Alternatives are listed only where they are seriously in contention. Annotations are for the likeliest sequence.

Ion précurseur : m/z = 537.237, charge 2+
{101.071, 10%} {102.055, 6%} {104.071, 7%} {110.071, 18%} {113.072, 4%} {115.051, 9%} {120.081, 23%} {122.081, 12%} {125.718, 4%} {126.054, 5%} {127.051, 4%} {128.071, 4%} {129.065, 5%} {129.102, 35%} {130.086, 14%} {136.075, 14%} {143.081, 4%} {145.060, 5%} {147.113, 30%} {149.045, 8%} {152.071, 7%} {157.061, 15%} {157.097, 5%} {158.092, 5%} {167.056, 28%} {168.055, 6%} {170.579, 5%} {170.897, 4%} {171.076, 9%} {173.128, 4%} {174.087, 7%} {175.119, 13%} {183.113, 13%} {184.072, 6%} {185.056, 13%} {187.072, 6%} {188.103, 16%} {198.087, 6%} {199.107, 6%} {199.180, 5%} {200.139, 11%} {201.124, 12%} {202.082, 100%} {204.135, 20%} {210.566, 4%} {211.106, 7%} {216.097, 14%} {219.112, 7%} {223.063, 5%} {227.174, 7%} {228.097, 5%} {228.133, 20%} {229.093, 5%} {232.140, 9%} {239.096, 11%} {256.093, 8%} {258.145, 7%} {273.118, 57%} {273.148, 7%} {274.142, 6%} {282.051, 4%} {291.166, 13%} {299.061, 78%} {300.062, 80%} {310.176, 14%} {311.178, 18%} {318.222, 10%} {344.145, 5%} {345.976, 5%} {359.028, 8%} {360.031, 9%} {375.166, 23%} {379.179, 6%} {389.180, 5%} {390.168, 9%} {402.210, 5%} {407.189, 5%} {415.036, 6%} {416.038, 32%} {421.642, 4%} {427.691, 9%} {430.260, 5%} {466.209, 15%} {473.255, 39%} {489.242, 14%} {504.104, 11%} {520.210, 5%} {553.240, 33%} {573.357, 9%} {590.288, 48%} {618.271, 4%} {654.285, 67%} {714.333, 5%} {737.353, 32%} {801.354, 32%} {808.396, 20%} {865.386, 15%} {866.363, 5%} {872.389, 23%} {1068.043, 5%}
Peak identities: y1 175.119; y2 232.140; y3 379.179; y4 466.209; y5 553.240; y6 654.285; y7 801.354; y8 872.389; b2 202.082; b3 273.118; y1-NH3 158.092; y4-CH4SO 402.210; y5-CH4SO 489.242; y6-CH4SO 590.288; y7-CH4SO 737.353; y8-CH4SO 808.396; y8-H2O 2+ 427.691; b2-H2O 184.072; b2-NH3 185.056; b3-NH3 256.093; a2 174.087; internal AFTS 407.189; F immonium 120.081
Peptide candidates:
1) SNAFTSSM[Oxidation]GR: 0.99
Calculated monoisotopic mass: 1072.4608 Da
Bonds covered: 8 of 9

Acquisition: Sample origin: Marchantia polymorpha. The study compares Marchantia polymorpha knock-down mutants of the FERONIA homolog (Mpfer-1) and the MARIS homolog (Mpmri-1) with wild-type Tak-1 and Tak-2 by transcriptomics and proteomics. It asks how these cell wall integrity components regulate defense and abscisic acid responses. The digestion used trypsin. MS2 spectra: HCD, acquired on Q Exactive Plus.